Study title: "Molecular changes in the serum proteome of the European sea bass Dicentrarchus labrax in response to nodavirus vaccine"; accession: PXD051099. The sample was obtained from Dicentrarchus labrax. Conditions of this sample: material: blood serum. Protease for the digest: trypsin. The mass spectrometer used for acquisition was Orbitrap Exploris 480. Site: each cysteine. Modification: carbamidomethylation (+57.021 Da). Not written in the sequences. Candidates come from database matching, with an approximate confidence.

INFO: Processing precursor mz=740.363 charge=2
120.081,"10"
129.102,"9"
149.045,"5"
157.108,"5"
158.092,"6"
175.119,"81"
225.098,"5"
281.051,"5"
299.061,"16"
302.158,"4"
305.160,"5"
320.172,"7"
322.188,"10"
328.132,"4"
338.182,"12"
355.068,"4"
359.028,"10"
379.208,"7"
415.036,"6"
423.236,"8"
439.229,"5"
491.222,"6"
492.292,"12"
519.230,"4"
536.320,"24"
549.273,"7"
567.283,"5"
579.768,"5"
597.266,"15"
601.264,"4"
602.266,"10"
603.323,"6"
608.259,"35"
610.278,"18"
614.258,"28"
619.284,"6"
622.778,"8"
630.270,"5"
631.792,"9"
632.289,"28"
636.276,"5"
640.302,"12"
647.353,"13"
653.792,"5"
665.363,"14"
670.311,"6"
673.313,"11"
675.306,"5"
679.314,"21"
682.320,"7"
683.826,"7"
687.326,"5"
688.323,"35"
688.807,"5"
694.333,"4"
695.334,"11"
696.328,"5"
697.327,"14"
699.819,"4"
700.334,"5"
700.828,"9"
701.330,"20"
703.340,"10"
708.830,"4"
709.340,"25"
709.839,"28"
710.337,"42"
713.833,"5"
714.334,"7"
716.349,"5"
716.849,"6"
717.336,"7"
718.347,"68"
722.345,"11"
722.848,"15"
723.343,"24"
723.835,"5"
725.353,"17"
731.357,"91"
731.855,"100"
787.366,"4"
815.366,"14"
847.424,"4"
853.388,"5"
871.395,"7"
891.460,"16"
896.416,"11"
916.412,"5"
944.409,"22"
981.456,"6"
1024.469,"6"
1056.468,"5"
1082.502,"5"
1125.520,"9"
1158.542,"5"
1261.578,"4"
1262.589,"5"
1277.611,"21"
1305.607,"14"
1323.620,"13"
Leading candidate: ISHTQPEEITFR with a sodium ion in place of a proton (+21.982 Da); the site is not settled (90%)
Organism: Dicentrarchus labrax
Fragment matches: 175.12 (y(1) +R); 322.19 (y(2) +F); 423.24 (y(3) +T); 536.32 (y(4) +I); 665.36 (y(5) +E); 640.30 (y(10)(2+)); 683.83 (y(11)(2+) +S); 338.18 (b(3) +ISH); 439.23 (b(4) +T); 567.28 (b(5) +Q); 815.37 (b(7) +PE[Cation:Na]); 944.41 (b(8) +E); 1158.54 (b(10) +IT); 579.77 (b(10)(2+)); 1305.61 (b(11) +F); 157.11 (y(1)-18); 158.09 (y(1)-17); 305.16 (y(2)-17); 647.35 (y(5)-18); 896.42 (y(7)-17); 1024.47 (y(8)-17); 1125.52 (y(9)-17); 1262.59 (y(10)-17); 631.79 (y(10)-17(2+)); 675.31 (y(11)-17(2+)); 320.17 (b(3)-18); 549.27 (b(5)-18); 787.37 (a(7)); 916.41 (a(8)); 1277.61 (a(11)); 731.36 (precursor-18(2+)); 731.86 (precursor-17(2+)); 120.08 (immonium F)